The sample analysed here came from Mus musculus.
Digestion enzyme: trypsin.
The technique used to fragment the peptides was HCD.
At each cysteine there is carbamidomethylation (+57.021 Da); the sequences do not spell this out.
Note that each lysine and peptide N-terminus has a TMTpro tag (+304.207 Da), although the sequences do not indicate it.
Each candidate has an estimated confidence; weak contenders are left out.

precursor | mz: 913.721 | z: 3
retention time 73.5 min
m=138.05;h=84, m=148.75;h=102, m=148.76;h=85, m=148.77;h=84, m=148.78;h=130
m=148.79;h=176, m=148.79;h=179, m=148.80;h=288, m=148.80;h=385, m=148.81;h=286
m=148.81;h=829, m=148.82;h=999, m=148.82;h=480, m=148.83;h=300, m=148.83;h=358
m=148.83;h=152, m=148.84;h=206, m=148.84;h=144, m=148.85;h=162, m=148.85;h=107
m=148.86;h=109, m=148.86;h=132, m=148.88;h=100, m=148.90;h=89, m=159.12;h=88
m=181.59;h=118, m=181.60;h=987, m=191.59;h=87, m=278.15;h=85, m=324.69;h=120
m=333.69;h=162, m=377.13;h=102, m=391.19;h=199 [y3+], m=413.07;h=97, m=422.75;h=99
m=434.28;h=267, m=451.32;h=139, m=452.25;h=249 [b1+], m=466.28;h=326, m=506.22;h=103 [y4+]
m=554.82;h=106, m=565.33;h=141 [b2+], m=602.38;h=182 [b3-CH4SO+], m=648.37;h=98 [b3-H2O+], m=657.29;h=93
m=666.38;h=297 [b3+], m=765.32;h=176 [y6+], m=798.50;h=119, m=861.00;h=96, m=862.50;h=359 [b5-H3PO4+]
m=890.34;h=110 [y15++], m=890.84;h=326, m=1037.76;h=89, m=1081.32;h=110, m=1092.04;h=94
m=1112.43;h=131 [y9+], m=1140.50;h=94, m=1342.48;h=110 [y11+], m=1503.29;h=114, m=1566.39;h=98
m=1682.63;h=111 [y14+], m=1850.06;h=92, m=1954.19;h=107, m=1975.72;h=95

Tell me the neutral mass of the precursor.
First m/z − 1.00728, then × 3: 2738.141 Da.

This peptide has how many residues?
20 residues.

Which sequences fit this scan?
  M(+15.99)ITIT(+79.97)PPDQDDSMECVDSER [near certain]

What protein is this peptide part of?
RAC-alpha serine/threonine-protein kinase (Akt1, P31750), residues 446 to 465.

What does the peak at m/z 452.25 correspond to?
At m/z 452.25: b1+, corresponding to the first residue (M), charge 1+.

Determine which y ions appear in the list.
y3, y4, y6, y9, y11, y14 and y15.

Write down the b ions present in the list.
b1, b2 and b3.